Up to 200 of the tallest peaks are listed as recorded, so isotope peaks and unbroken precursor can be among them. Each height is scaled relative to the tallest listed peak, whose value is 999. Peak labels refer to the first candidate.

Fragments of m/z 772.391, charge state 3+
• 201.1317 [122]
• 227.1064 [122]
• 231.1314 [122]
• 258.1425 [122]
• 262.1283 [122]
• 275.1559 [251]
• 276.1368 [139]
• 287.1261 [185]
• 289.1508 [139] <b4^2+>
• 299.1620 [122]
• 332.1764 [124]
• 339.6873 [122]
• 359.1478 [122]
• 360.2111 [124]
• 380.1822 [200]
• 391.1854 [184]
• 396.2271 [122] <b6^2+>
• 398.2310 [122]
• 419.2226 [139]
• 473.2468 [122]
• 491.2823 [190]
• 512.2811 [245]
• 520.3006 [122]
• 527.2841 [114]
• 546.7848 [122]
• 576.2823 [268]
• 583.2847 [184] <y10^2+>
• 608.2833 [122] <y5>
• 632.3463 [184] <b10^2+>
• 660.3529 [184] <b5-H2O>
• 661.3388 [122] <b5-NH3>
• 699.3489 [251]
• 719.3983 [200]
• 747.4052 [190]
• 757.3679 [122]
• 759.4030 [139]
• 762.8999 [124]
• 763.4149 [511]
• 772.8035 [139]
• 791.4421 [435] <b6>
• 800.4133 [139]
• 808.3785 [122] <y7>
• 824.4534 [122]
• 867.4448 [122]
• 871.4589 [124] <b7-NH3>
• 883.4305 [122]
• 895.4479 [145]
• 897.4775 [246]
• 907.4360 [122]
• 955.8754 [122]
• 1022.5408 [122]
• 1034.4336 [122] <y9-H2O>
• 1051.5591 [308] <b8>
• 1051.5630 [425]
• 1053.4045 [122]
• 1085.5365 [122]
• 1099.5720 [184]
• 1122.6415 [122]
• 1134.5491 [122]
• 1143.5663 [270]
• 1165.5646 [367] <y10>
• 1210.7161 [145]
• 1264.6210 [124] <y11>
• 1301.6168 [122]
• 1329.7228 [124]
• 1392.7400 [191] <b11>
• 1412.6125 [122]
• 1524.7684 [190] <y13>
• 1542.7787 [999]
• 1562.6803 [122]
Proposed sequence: RWPHTIPYVLEDSLEM(ox)NAK (0.90)
Mods: oxidation on M16
Molecular formula: C104H159N27O31S
Calculated monoisotopic mass: 2314.1416 Da
Share of listed intensity explained: 24%
Bonds covered: 8 of 18
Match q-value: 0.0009
From protein: Meprin A subunit beta (Mep1b, Q61847)
Protein's organism: Mus musculus
Neutral mass: 2314.151 Da

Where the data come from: Sample: Mus musculus. Recorded for this sample: material: kidney. Cleavage enzyme: trypsin. Instrument used: TripleTOF 5600.